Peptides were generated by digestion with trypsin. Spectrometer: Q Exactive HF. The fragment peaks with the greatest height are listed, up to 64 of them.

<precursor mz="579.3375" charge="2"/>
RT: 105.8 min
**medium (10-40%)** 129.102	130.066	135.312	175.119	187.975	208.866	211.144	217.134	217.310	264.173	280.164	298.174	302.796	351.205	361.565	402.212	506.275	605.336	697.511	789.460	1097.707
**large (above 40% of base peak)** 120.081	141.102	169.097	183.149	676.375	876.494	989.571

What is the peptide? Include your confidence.
1) APLSLAVSPFR | confident, 99%

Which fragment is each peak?
Imm-F at 120.08; a2 at 141.10; b2 at 169.10; y1 at 175.12; int PL-CO at 183.15; int PL at 211.14; b3-H2O at 264.17; int PLS-H2O at 280.16; int PLS at 298.17; b4-H2O at 351.21; y3-NH3 at 402.21; y4 at 506.28; y5 at 605.34; y6 at 676.38; y7 at 789.46; y8 at 876.49; y9 at 989.57

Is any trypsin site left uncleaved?
There are none.